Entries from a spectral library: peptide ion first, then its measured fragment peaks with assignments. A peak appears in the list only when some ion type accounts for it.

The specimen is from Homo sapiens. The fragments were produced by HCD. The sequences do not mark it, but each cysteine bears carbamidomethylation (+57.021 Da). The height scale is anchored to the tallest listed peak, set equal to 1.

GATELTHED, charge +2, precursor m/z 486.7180
110.072=0.15 = immonium H
129.067=0.20 = b(2)
134.046=0.06 = y(1)
173.093=0.04 = int(AT)
203.104=0.30 = int(TE-CO)
212.104=0.18 = b(3)-H2O
213.089=0.23 = int(TE-H2O)
230.115=0.17 = b(3)
231.099=0.32 = int(TE)
239.116=0.26 = int(TH)
245.079=0.23 = y(2)-H2O
263.090=0.06 = y(2)
267.111=0.13 = int(HE)
341.148=0.18 = b(4)-H2O
346.675=0.08 = b(7)-H2O 2+
352.200=0.13 = int(LTH)
368.159=0.11 = int(THE)
400.149=0.61 = y(3)
411.195=0.11 = b(8)-H2O 2+
413.685=0.15 = y(7)-H2O 2+
422.690=0.07 = y(7) 2+
449.204=0.16 = y(8)-H2O 2+
454.238=0.07 = b(5)-H2O
477.715=0.33 = p-H2O 2+
481.244=0.19 = int(ELTH)
483.187=0.05 = y(4)-H2O
501.198=0.55 = y(4)
555.282=0.06 = b(6)-H2O
596.274=0.08 = y(5)-H2O
614.283=1.00 = y(5)
692.341=0.05 = b(7)-H2O
725.314=0.21 = y(6)-H2O
743.326=0.46 = y(6)
826.363=0.04 = y(7)-H2O
844.374=0.31 = y(7)
Estimated confidence: 99%

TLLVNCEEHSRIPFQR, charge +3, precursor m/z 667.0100
110.071=0.36 = immonium H
120.081=0.31 = immonium F
133.043=0.10 = immonium C(cam)
175.119=0.19 = y(1)
185.164=0.20 = int(LV-CO)
187.143=1.00 = a(2)
213.159=0.07 = int(LV)
215.138=0.70 = b(2)
328.222=0.17 = b(3)
512.271=0.12 = y(8)-NH3 2+
520.789=0.06 = y(8) 2+
547.301=0.07 = y(4)
585.306=0.05 = y(9) 2+
595.631=0.04 = y(14) 3+
649.830=0.05 = y(10) 2+
729.848=0.16 = y(11) 2+
778.355=0.14 = y(12)-NH3 2+
786.868=0.67 = y(12) 2+
827.888=0.04 = y(13)-NH3 2+
836.402=0.51 = y(13) 2+
884.434=0.06 = y(14)-NH3 2+
892.943=0.71 = y(14) 2+
Estimated confidence: 99%